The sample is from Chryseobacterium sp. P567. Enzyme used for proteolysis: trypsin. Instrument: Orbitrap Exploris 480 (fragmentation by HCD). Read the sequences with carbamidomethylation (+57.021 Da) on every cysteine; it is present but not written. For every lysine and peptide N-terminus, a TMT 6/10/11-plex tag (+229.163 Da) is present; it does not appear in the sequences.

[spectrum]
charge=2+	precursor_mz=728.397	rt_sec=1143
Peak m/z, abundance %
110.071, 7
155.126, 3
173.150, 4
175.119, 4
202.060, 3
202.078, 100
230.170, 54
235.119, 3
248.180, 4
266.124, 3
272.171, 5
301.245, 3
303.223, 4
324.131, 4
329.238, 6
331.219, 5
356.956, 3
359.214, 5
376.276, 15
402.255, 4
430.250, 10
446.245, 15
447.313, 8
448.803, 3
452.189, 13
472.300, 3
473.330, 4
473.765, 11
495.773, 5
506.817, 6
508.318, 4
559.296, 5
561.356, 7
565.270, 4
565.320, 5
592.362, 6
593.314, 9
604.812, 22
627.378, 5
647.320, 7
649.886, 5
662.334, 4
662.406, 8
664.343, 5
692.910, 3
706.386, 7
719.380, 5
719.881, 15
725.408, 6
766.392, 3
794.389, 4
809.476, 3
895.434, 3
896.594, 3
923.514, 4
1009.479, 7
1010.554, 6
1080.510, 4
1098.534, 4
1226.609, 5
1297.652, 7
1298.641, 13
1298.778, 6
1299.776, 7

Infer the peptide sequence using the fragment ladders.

A neutral mass of 1454.779 Da follows from the precursor at m/z 728.397 with charge 2+.

y ladder, starting at 19.018 for water plus a proton, read from the C-terminus:
y1 376.276: +357.258 = K(+229.16)
y2 447.313: +71.037 = A
y3 561.356: +114.043 = N
y4 662.406: +101.050 = T
y5 809.476: +147.070 = F
y6 923.514: +114.038 = N
y7 1010.554: +87.040 = S
Difference between MH+ and the last y ion: 445.23 = a gap that could be D + T, or E + S, after taking off the terminal +229.16

b ladder, starting at 1.007 for a proton, read from the N-terminus:
b1 331.219: +330.212 = T with the terminal +229.16
b2 446.245: +115.026 = D
b4 647.320: +201.075 = a gap that could be N + S
b5 794.389: +147.069 = F
b6 895.434: +101.045 = T
b7 1009.479: +114.045 = N
b8 1080.510: +71.031 = A
Going from the last b ion to the whole peptide (MH+ minus water): 357.27 = K(+229.16)

The match is TDSNFTNAK (calculated mass 1454.777 Da).

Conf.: very strong
Assigned peaks: 230.170 -> whole tag, 303.223 -> a1, 331.219 -> b1, 376.276 -> y1, 446.245 -> b2, 447.313 -> y2, 561.356 -> y3, 647.320 -> b4, 662.406 -> y4, 719.881 -> prec-17^2, 766.392 -> a5, 794.389 -> b5, 809.476 -> y5, 895.434 -> b6, 923.514 -> y6, 1009.479 -> b7, 1010.554 -> y7, 1080.510 -> b8